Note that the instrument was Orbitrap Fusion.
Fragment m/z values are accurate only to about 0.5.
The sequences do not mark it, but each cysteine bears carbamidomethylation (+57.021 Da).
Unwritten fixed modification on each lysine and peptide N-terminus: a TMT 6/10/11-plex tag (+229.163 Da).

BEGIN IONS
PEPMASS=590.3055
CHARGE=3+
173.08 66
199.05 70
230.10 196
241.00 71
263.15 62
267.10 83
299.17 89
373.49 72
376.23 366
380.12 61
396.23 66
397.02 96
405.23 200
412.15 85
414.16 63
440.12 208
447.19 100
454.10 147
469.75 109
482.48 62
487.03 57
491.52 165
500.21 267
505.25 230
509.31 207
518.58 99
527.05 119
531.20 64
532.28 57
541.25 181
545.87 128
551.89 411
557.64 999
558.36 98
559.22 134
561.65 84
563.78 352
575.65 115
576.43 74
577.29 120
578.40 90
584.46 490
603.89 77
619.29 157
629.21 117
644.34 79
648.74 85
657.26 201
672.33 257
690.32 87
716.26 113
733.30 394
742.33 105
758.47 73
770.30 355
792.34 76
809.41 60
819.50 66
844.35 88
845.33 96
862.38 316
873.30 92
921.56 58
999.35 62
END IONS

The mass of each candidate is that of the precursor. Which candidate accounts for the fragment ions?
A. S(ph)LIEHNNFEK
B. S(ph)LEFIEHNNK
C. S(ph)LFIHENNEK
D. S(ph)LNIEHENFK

Answer C: S(ph)LFIHENNEK.

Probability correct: 0.99
Peak identities:
199.05,b1^2
376.23,y1
397.02,b1
405.23,b5-H3PO4^2
412.15,b2-H3PO4
454.10,b5^2
469.75,b6-H3PO4^2
500.21,y6^2
505.25,y2
518.58,b6^2
557.64,p-H3PO4^3
559.22,b3-H3PO4
575.65,b7^2
584.46,p-H2O^3
619.29,y3
629.21,a3
648.74,b9-H3PO4^2
657.26,b3
672.33,b4-H3PO4
733.30,y4
742.33,a4
770.30,b4
809.41,b5-H3PO4
844.35,y5-H2O
845.33,y5-NH3
862.38,y5
999.35,y6